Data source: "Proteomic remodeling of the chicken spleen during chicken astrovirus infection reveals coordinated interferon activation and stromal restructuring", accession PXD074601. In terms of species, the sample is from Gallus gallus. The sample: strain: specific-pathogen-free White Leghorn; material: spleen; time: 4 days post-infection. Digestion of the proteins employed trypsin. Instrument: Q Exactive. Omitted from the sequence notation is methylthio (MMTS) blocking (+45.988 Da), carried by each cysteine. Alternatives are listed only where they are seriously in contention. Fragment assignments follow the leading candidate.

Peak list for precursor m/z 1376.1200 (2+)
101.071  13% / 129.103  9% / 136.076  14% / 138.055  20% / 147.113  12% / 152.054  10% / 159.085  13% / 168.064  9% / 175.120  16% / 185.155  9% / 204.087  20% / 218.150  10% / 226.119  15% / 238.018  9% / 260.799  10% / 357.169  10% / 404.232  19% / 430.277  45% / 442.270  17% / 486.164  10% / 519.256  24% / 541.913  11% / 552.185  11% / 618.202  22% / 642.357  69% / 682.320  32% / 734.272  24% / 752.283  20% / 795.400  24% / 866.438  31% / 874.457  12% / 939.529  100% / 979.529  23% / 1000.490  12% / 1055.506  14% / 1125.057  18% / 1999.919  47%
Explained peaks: [(101.071, "Q immonium"), (129.103, "y1-H2O"), (136.076, "Y immonium"), (147.113, "y1"), (218.150, "y2"), (404.232, "y3"), (519.256, "y4"), (682.320, "y5"), (734.272, "b8-H2O"), (752.283, "b8"), (795.400, "y6"), (866.438, "y7"), (979.529, "y8"), (1000.490, "y18²⁺"), (1055.506, "y19-H2O²⁺")]
Peptide call: GYGDSSGQPSESGFTTDVLALYDWAK
Estimated probability: 90%
Modifications: none
Theoretical neutral mass: 2750.2348 Da
Mass error: -3.4 ppm
Intensity explained: 36%
Bond coverage: 9 of 25
From protein: Abhydrolase domain containing 12B (ABHD12B, A0A8V0ZB68)
Residues: 199-224
Precursor neutral mass: 2750.225 Da